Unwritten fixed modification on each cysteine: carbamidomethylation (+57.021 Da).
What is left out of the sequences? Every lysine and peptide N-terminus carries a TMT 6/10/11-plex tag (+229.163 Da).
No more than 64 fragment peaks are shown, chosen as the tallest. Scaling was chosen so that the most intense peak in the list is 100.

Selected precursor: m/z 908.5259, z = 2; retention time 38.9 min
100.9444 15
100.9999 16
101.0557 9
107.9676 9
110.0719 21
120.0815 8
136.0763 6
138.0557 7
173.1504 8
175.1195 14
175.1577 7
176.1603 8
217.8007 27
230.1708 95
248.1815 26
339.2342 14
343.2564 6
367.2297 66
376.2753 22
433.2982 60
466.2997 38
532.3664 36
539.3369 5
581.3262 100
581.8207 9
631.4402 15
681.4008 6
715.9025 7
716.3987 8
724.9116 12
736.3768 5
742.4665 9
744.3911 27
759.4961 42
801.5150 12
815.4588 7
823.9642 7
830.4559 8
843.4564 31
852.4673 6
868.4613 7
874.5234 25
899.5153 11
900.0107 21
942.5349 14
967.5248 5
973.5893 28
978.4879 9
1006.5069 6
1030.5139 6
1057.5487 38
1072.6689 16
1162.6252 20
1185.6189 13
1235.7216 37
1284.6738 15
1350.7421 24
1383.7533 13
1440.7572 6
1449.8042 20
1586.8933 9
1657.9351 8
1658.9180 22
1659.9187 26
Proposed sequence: HVDYVVDQVVGK - 0.99
PTMs: only the fixed ones | Molecular formula: C77[13C]8H136N18[15N]2O23 | Mass error: +4.2 ppm | Order not fixed by the main ion series: none
Annotation:
100.9444 15 ?
100.9999 16 ?
101.0557 9 ?
107.9676 9 ?
110.0719 21 imm. H
120.0815 8 ?
136.0763 6 imm. Y
138.0557 7 ?
173.1504 8 ?
175.1195 14 ?
175.1577 7 ?
176.1603 8 ?
217.8007 27 ?
230.1708 95 cleaved tag
248.1815 26 ?
339.2342 14 a1
343.2564 6 ?
367.2297 66 b1
376.2753 22 y1
433.2982 60 y2
466.2997 38 b2
532.3664 36 y3
539.3369 5 ?
581.3262 100 b3
581.8207 9 ?
631.4402 15 y4
681.4008 6 ?
715.9025 7 ?
716.3987 8 y11-H2O 2+
724.9116 12 ?
736.3768 5 ?
742.4665 9 y5-NH3
744.3911 27 b4
759.4961 42 y5
801.5150 12 ?
815.4588 7 a5
823.9642 7 ?
830.4559 8 ?
843.4564 31 b5
852.4673 6 ?
868.4613 7 ?
874.5234 25 y6
899.5153 11 parent-H2O 2+
900.0107 21 parent-NH3 2+
942.5349 14 b6
967.5248 5 ?
973.5893 28 y7
978.4879 9 ?
1006.5069 6 ?
1030.5139 6 ?
1057.5487 38 b7
1072.6689 16 y8
1162.6252 20 ?
1185.6189 13 b8
1235.7216 37 y9
1284.6738 15 b9
1350.7421 24 y10
1383.7533 13 b10
1440.7572 6 b11
1449.8042 20 y11
1586.8933 9 ?
1657.9351 8 ?
1658.9180 22 ?
1659.9187 26 ?

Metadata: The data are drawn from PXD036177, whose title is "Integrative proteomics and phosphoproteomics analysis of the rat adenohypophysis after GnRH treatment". The sample originates from Rattus norvegicus. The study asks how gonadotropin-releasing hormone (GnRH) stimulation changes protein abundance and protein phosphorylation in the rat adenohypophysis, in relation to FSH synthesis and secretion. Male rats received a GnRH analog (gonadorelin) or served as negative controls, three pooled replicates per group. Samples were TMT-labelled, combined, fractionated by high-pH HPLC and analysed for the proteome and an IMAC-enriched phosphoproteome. Digestion protease: trypsin. The instrument was Q Exactive HF, and the fragmentation method was HCD.